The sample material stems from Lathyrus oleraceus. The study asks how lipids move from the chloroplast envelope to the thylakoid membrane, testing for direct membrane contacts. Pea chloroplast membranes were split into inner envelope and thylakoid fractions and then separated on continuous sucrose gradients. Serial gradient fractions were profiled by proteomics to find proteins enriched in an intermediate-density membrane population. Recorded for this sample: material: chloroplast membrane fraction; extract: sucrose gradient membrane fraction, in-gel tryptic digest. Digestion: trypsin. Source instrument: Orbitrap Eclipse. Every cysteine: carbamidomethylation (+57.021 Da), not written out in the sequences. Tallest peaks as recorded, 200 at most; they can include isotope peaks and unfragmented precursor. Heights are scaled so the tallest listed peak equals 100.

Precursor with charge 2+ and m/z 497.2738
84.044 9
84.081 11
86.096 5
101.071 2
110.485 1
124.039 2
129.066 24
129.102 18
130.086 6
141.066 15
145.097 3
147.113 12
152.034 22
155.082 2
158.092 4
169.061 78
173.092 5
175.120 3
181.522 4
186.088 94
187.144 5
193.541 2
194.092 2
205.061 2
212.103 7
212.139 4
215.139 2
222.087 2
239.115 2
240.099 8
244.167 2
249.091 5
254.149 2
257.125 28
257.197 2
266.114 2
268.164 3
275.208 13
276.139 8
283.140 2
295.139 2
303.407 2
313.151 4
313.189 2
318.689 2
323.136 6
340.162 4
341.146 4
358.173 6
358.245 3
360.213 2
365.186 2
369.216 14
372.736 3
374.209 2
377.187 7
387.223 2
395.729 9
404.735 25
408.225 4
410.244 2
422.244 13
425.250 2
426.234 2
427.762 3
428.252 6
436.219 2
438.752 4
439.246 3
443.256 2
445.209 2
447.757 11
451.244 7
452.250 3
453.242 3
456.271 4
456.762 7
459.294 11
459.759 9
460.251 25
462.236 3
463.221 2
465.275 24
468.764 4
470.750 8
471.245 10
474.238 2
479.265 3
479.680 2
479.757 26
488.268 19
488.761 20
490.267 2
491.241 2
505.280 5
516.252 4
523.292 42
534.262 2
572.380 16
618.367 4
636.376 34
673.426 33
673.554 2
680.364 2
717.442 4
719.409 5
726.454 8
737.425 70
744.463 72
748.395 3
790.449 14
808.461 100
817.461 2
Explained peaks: 84.044 [Imm-Q-NH3] | 84.081 [Imm-K-NH3] | 86.096 [Imm-L/I] | 101.071 [Imm-Q] | 129.102 [y1-H2O] | 130.086 [y1-NH3] | 145.097 [internal-AT-CO] | 147.113 [y1] | 155.082 [internal-AT-H2O] | 158.092 [a2] | 169.061 [b2-NH3] | 173.092 [internal-AT] | 186.088 [b2] | 187.144 [internal-TL-CO] | 215.139 [internal-TL] | 239.115 [b3-H2O] | 240.099 [b3-NH3] | 249.091 [internal-TM[Oxidation]] | 257.125 [b3] | 257.197 [y2-H2O] | 275.208 [y2] | 276.139 [internal-M[Oxidation]K] | 318.689 [y5(2+)] | 340.162 [b4-H2O] | 341.146 [b4-NH3] | 358.173 [b4] | 358.245 [y3-CH4SO] | 360.213 [y6-H2O(2+)] | 369.216 [y6(2+)] | 372.736 [y7-CH4SO(2+)] | 377.187 [internal-TM[Oxidation]K] | 387.223 [internal-ATLT] | 395.729 [y7-H2O(2+)] | 404.735 [y7(2+)] | 422.244 [y3] | 453.242 [b5-H2O] | 459.294 [y4-CH4SO] | 459.759 [y8-H2O(2+)] | 460.251 [y8-NH3(2+)] | 463.221 [internal-TLTM[Oxidation]] | 465.275 [precursor-CH4SO(2+)] | 468.764 [y8(2+)] | 488.268 [precursor-H2O(2+)] | 488.761 [precursor-NH3(2+)] | 490.267 [internal-LTM[Oxidation]K] | 505.280 [y4-H2O] | 523.292 [y4] | 572.380 [y5-CH4SO] | 618.367 [y5-H2O] | 636.376 [y5] | 673.426 [y6-CH4SO] | 719.409 [y6-H2O] | 737.425 [y6] | 744.463 [y7-CH4SO] | 790.449 [y7-H2O] | 808.461 [y7]
Best hit: GQATLTM[Oxidation]KK (0.99)
Modifications: oxidation on M7 | Matched intensity: 78% | Bonds covered: 8 of 8